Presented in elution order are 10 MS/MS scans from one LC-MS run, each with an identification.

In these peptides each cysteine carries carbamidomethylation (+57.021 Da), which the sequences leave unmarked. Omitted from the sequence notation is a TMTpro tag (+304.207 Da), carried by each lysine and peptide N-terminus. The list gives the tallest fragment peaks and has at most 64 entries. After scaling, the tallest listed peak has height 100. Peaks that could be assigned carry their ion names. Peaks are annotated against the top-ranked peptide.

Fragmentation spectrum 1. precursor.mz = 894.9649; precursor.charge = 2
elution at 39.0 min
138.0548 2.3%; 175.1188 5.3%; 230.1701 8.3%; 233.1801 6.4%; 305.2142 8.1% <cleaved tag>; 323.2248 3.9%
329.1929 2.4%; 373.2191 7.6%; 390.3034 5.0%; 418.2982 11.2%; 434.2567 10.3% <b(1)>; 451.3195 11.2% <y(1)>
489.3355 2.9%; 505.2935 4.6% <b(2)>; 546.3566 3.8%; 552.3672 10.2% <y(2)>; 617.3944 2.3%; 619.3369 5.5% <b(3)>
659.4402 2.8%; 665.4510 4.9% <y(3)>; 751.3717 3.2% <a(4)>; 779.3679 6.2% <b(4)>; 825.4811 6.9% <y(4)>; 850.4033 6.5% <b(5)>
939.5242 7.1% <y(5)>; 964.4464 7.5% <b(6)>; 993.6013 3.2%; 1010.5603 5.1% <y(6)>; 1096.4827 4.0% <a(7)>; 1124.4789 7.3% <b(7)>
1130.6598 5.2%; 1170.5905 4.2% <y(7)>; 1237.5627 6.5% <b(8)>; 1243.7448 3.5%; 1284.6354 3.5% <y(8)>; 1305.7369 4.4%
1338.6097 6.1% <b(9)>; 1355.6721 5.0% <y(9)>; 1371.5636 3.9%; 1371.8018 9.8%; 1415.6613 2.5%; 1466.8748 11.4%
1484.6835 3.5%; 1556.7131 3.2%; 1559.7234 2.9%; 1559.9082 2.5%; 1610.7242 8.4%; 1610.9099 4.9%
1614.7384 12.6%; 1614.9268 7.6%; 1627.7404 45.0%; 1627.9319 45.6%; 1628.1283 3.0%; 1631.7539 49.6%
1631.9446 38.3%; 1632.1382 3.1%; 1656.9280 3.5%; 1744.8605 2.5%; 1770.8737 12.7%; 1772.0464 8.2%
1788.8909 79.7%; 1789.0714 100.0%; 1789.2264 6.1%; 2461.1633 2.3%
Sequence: EANCANCLTK, probability 99%
Theoretical neutral mass: 1787.9155 Da
Bond coverage: 9 of 9
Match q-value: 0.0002

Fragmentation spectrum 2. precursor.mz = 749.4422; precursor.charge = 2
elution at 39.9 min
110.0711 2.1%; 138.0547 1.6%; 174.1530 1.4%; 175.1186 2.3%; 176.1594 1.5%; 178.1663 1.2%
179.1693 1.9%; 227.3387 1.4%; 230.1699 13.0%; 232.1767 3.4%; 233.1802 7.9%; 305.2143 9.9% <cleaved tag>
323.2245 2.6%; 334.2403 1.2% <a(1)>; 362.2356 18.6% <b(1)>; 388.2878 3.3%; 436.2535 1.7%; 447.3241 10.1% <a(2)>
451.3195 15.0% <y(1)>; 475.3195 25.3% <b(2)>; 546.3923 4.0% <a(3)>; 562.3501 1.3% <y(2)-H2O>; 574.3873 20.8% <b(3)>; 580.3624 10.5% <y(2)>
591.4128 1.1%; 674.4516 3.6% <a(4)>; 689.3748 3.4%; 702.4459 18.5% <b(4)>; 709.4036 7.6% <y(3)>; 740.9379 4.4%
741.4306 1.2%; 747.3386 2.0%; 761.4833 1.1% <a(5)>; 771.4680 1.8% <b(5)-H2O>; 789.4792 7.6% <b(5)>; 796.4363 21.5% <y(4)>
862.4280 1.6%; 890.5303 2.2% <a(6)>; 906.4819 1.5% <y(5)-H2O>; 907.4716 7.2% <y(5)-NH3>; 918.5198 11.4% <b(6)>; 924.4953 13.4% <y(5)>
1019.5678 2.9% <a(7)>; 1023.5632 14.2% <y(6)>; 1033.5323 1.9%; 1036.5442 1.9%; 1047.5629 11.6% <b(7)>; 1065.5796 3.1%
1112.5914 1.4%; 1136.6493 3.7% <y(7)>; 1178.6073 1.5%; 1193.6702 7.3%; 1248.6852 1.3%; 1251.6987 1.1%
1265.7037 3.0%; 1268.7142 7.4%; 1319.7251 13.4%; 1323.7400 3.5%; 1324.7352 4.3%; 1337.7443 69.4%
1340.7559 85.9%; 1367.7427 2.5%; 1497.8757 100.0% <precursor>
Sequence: GIVQSEEK, probability 99%
Theoretical neutral mass: 1496.8696 Da
Bond coverage: 7 of 7
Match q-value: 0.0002

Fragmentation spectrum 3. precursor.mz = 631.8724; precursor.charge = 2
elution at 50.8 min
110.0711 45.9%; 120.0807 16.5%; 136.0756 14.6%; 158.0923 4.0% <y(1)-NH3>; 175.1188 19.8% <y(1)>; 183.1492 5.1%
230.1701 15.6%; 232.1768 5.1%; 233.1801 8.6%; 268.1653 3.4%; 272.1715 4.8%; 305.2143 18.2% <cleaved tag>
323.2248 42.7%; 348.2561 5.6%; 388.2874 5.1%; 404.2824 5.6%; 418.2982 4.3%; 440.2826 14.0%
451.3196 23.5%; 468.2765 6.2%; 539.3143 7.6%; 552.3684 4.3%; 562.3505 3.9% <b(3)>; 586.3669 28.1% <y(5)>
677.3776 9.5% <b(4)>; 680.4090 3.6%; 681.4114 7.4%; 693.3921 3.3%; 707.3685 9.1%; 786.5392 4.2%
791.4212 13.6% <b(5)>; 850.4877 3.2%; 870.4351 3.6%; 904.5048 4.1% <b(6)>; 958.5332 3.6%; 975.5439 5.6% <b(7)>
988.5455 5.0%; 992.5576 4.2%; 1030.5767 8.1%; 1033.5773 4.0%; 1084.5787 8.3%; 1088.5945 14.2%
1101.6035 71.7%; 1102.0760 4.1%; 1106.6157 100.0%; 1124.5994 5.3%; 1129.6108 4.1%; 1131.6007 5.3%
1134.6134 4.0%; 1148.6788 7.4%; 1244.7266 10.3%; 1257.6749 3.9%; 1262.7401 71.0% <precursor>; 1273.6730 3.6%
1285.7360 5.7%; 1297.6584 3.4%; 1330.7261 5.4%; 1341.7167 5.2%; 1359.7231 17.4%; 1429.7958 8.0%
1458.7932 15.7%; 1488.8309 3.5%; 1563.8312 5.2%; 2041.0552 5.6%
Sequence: SAVDNLALR, probability 90%
Theoretical neutral mass: 1261.7315 Da
Bond coverage: 6 of 8
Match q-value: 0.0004

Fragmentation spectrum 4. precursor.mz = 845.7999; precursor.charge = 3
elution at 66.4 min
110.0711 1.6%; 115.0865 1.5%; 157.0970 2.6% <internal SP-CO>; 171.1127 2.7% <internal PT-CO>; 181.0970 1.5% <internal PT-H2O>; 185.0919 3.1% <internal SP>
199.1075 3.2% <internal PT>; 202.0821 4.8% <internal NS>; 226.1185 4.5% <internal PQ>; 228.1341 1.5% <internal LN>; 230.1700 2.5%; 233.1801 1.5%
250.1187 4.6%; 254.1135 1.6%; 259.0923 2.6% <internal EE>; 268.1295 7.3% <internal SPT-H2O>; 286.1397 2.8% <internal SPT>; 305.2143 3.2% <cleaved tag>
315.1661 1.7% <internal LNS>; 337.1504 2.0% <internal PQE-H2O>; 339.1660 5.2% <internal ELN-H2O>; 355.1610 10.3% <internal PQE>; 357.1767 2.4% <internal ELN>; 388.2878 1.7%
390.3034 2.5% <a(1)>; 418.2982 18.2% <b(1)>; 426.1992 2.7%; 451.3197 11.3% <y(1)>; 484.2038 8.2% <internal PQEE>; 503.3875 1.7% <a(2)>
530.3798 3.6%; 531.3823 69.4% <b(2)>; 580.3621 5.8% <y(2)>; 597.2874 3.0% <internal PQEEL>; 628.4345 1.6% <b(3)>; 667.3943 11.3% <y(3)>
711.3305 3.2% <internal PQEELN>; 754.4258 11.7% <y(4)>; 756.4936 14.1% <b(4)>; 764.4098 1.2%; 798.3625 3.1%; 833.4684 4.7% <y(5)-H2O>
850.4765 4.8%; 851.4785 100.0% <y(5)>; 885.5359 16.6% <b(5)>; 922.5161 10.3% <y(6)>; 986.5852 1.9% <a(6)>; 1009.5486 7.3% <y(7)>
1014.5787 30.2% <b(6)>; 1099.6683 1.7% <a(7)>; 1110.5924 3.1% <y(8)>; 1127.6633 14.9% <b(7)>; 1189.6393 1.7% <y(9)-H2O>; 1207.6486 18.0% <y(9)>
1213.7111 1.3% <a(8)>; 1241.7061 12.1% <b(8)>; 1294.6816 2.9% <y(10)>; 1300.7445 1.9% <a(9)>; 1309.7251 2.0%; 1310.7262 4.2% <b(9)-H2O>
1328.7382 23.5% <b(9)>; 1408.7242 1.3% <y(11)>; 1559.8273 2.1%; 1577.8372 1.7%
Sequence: IIPQEELNSPTSAPSSEK, probability 99%
Theoretical neutral mass: 2534.3725 Da
Bond coverage: 17 of 17
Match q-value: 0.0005

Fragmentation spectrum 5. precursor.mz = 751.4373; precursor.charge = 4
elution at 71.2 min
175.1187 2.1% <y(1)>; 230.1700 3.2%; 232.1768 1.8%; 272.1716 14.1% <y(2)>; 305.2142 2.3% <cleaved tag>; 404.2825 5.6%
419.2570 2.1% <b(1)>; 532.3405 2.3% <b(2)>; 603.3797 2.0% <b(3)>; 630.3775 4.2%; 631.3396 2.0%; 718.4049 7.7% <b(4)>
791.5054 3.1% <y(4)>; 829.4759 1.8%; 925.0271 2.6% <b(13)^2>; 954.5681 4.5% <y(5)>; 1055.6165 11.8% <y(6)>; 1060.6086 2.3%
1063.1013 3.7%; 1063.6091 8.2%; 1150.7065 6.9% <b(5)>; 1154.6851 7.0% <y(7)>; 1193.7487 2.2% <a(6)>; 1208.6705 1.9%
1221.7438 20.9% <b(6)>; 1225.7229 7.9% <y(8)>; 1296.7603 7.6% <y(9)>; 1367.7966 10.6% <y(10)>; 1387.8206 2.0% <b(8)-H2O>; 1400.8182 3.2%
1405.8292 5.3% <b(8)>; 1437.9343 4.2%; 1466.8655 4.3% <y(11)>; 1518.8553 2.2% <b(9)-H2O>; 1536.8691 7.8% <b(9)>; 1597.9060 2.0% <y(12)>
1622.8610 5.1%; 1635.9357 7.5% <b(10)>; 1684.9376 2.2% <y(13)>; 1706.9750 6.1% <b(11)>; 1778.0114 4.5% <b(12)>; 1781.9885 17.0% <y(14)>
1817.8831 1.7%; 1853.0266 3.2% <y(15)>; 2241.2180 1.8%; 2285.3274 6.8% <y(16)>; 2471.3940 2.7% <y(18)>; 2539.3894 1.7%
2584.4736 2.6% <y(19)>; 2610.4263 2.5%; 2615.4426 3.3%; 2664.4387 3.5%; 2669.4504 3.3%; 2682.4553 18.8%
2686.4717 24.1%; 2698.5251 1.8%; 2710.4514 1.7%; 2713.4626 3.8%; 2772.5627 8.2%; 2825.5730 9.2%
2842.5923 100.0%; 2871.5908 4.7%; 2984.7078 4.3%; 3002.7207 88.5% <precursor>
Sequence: NLADKAPSMVAAAVTYSKPR, probability 99%
Theoretical neutral mass: 3001.7204 Da
Bond coverage: 18 of 19
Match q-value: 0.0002

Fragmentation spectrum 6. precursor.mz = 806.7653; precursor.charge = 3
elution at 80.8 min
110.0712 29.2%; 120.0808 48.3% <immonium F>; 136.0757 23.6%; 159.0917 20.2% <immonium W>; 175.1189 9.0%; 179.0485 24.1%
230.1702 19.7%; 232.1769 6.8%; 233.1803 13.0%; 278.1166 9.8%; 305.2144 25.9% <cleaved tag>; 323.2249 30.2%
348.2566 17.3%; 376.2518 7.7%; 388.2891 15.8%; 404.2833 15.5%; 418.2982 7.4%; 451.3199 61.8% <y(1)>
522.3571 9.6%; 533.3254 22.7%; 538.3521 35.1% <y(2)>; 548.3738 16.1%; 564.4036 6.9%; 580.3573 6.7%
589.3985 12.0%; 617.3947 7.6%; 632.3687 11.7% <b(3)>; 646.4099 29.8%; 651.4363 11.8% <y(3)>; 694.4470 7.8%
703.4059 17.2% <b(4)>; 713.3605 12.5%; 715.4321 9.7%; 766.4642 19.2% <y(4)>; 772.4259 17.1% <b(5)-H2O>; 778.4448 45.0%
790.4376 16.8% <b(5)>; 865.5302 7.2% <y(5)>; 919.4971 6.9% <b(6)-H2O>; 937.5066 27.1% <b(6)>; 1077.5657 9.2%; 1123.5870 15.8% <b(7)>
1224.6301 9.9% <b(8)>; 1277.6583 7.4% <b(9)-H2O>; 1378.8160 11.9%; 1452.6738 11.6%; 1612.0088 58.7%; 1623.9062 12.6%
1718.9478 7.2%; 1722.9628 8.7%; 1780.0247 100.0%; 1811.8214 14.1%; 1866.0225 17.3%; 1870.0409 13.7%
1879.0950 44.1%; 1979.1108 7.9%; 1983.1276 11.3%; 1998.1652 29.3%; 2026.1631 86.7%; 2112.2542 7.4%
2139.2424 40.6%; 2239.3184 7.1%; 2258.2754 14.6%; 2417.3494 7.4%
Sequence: QAQASFWTAEEVDLSK, probability 98%
Theoretical neutral mass: 2417.2724 Da
Bond coverage: 11 of 15
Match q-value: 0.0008

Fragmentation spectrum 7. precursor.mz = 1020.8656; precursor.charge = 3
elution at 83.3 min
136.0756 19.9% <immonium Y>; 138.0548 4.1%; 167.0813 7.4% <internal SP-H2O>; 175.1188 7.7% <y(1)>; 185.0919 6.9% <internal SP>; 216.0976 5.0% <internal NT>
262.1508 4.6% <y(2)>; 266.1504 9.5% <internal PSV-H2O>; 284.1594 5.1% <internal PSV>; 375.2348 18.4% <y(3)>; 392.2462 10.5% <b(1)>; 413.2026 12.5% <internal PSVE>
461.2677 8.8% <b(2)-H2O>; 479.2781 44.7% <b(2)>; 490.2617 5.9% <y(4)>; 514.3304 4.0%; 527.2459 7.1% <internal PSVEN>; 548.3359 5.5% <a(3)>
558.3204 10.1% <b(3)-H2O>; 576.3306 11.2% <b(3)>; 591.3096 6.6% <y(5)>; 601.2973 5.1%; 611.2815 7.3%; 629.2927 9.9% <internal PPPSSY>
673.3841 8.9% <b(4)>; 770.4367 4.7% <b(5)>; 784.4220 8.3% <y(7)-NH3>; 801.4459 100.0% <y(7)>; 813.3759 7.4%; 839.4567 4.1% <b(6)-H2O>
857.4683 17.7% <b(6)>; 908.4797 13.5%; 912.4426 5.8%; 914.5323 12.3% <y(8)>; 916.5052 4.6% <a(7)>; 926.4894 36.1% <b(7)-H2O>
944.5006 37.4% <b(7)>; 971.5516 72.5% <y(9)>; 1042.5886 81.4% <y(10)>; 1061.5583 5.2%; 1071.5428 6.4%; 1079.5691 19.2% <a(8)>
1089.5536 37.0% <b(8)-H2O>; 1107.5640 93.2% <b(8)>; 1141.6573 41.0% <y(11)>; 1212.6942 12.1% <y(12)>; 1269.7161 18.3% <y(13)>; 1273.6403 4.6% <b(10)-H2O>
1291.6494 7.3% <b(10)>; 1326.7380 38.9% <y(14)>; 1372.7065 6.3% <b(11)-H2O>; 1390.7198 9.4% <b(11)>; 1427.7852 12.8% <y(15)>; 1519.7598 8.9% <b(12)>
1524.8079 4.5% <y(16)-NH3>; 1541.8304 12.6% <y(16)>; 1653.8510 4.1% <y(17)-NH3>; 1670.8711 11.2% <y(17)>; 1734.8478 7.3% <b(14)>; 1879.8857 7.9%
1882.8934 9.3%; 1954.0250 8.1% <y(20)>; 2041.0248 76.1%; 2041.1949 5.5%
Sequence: SSPPPSSYPSVENTGGAVAGLPLTDLSR, probability 99%
Theoretical neutral mass: 3059.5736 Da
Bond coverage: 25 of 27
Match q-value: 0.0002

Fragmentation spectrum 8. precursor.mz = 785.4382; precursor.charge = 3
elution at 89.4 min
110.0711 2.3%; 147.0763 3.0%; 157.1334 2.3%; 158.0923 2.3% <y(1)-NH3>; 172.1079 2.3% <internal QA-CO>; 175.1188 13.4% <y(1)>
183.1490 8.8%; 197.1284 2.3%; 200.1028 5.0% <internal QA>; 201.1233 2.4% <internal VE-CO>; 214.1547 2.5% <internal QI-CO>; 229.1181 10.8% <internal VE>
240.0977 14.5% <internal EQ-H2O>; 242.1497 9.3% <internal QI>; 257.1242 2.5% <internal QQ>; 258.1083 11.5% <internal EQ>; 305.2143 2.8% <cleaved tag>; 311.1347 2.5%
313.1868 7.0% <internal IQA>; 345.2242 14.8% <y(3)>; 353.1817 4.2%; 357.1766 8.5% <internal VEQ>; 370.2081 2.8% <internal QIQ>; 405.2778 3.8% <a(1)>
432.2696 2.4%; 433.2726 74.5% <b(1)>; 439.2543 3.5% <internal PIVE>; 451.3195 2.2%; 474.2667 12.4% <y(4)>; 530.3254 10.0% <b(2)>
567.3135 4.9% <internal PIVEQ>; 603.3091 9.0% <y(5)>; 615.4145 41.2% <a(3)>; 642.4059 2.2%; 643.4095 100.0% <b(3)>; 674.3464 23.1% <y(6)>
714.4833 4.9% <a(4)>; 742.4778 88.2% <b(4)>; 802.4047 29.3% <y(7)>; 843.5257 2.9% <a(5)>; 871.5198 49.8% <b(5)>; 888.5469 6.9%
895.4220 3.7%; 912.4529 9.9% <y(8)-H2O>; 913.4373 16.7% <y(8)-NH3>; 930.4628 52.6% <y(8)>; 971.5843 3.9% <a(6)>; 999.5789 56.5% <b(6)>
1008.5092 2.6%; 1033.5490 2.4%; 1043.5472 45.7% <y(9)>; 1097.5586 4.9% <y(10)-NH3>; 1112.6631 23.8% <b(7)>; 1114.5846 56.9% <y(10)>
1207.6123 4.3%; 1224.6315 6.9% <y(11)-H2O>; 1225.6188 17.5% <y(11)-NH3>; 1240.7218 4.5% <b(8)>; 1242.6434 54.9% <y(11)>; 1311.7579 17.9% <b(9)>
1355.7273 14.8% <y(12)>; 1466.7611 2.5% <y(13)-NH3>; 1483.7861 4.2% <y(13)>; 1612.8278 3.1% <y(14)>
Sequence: QPIVEQIQAIQQAEEGLR, probability 99%
Theoretical neutral mass: 2353.2926 Da
Bond coverage: 16 of 17
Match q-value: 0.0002

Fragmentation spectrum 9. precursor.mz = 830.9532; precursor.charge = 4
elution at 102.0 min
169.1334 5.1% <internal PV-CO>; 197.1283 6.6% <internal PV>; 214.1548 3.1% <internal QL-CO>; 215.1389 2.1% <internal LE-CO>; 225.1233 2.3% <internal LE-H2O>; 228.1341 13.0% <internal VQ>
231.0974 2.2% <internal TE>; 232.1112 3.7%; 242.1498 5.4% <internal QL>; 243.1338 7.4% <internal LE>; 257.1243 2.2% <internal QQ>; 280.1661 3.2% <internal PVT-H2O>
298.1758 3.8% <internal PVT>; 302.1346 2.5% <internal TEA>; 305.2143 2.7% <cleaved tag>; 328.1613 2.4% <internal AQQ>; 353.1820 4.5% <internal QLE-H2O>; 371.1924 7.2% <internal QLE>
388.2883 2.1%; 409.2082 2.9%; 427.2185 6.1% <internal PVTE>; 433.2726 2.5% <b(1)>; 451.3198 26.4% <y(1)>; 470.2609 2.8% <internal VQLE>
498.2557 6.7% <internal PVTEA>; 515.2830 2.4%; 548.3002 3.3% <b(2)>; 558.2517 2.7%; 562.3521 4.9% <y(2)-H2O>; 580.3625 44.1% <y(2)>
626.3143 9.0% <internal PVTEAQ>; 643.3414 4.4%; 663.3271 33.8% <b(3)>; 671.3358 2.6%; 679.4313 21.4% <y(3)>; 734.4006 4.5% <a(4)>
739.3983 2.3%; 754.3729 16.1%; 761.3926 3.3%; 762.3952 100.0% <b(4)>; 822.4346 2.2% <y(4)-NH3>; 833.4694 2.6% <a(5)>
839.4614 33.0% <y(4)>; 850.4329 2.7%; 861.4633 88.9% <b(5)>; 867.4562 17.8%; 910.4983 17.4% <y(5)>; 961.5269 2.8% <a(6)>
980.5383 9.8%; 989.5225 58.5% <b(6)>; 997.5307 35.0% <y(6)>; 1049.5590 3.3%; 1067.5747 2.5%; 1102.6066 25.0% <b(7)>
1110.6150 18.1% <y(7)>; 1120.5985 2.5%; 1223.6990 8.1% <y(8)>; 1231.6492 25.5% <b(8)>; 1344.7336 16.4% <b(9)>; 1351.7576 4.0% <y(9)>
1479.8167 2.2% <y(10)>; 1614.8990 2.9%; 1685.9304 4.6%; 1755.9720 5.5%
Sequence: QDDVVQLELPVTEAQQLLSACVEK, probability 99%
Theoretical neutral mass: 3319.7831 Da
Bond coverage: 19 of 23
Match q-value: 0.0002

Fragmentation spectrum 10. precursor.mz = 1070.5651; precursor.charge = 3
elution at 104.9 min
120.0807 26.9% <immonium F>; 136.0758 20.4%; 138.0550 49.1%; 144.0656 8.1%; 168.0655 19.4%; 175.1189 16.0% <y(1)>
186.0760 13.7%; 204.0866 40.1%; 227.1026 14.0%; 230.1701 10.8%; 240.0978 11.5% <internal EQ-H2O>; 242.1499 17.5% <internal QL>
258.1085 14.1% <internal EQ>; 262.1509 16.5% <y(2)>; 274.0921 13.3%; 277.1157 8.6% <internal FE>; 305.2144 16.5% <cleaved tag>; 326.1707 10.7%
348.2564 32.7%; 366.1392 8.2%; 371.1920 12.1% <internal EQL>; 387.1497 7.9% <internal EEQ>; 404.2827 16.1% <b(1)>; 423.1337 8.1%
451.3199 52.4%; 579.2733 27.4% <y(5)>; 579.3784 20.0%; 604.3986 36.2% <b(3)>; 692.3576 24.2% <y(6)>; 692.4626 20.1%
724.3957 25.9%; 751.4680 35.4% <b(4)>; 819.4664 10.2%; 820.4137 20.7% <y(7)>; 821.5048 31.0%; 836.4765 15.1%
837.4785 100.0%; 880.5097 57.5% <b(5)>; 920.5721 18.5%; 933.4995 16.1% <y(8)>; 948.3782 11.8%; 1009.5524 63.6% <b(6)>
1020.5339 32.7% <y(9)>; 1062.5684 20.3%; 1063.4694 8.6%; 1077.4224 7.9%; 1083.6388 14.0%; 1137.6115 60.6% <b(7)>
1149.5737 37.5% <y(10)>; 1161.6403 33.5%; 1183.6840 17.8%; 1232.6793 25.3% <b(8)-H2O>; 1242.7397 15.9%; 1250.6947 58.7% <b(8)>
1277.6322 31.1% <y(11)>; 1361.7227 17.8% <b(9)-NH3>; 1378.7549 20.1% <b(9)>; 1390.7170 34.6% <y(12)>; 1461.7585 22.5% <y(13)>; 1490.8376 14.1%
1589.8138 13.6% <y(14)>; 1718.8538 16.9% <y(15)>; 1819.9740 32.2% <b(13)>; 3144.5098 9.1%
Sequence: VTVFEEQLQLEQALQESLQLSTESR, probability 99%
Theoretical neutral mass: 3208.6788 Da
Bond coverage: 21 of 24
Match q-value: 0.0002
Likely co-fragmented peptide: GNFTLPEVAECFDEITYVELQK (3+), giving 451.3199 is y(1), 579.3784 is y(2), 692.4626 is y(3), 724.3957 is b(4), 821.5048 is y(4), 837.4785 is b(5), 920.5721 is y(5), 1083.6388 is y(6)

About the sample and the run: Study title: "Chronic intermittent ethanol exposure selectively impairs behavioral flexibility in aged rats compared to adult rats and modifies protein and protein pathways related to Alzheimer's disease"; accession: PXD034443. Species: Rattus norvegicus. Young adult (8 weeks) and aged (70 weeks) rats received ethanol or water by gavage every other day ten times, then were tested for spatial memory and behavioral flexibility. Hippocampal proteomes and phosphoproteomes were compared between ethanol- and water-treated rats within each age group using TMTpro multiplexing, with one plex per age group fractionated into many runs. Conditions of this sample: material: hippocampus; time: aged (70 weeks old at start); tmt mix: ethanol gavage and water gavage rats; fraction: 23. The digestion used trypsin. What were the spectra measured on? Q Exactive HF.